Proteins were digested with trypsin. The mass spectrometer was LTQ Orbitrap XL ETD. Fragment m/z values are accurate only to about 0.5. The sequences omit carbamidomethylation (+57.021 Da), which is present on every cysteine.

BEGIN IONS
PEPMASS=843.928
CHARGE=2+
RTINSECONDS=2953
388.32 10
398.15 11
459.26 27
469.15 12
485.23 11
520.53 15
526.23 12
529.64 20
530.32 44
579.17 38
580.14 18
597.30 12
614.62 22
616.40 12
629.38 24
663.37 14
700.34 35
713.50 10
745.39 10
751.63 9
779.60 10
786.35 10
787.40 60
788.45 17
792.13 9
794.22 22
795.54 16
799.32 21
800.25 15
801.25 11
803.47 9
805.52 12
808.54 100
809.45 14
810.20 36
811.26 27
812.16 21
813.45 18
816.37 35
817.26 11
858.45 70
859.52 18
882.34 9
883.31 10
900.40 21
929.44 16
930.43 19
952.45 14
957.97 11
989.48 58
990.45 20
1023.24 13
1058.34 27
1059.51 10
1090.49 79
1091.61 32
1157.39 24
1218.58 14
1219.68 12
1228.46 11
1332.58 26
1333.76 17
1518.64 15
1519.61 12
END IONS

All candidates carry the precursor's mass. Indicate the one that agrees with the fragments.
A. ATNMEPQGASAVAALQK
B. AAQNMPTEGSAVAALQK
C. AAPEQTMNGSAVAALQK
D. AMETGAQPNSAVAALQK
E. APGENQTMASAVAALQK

The answer is E. The b and y ions that match come to 12 for A, 11 for B, 11 for C, 12 for D and 19 for E.

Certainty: 99%
Peak assignments:
808.54	y16^2
1090.49	y11
858.45	y9
787.40	y8
989.48	y10
530.32	y5
579.17	b6-H2O
700.34	y7
1091.61	y11 13C
459.26	y4
1058.34	b11
1332.58	y13
1157.39	b12
629.38	y6
900.40	b9
990.45	y10 13C
859.52	y9 13C
1333.76	y13 13C
788.45	y8 13C
1518.64	y15
1218.58	y12
1519.61	y15 13C
469.15	b5
1219.68	y12 13C
597.30	b6
1228.46	b13
388.32	y3
883.31	b9-NH3
1059.51	b11 13C
882.34	b9-H2O